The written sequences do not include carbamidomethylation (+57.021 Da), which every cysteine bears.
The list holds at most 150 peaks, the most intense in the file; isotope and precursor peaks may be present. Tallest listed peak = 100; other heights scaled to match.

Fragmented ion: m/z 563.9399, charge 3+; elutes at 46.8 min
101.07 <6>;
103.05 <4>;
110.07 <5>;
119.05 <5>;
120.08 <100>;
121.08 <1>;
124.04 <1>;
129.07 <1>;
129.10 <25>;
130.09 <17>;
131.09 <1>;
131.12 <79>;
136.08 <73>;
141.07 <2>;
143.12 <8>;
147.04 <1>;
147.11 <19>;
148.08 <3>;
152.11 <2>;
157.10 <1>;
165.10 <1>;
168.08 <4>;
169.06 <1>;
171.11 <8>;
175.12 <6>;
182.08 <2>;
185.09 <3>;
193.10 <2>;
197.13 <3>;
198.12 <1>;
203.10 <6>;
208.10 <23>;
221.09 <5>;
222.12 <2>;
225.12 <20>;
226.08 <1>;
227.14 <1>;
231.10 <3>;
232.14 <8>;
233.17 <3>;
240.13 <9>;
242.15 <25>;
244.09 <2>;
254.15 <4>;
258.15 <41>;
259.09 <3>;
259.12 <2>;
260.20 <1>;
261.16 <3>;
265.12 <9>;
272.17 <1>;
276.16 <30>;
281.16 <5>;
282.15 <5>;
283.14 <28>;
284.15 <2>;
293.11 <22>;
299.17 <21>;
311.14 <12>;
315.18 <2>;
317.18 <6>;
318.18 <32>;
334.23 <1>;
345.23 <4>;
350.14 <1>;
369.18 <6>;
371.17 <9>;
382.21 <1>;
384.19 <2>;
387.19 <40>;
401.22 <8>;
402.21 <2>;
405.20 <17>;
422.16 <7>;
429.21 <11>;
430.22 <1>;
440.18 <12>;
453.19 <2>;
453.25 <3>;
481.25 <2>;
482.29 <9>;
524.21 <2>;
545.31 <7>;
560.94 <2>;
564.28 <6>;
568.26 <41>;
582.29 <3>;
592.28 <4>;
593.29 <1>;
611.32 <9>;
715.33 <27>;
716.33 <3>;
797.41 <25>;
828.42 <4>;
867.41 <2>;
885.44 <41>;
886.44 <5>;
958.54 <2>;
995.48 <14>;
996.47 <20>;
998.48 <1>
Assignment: YGTTENNIWEHIGR
Confidence: highly likely
Alternative assignments: n/a
Theoretical neutral mass: 1688.7907 Da; Mass error: +4.2 ppm; Share of listed intensity explained: 14%; Bonds covered: 7 of 13; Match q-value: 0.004; Protein match: Uncharacterized protein (FUT82_00250, A0A0B7H3D7); Protein positions: 428-441; Precursor neutral mass: 1688.798 Da
Fragment matches:
| m/z | ion |
|---|---|
| 110.07 | imm. H |
| 136.08 | imm. Y |
| 175.12 | y1 |
| 193.10 | a2 |
| 221.09 | b2 |
| 232.14 | y2 |
| 345.23 | y3 |
| 482.29 | y4 |
| 611.32 | y5 |
| 797.41 | y6 |
Likely co-fragmented peptide: LQGLFYEEK, 2+, precursor 563.79. Ions: y1 147.11, b2 242.15, y2 276.16, b3 299.17, y3 405.20, y4 568.26, y5 715.33, y6 828.42, y7 885.44

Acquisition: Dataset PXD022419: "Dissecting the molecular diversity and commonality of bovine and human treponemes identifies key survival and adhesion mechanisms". The sample: material: cell pellet. The enzyme used for digestion was trypsin. Run on Q Exactive.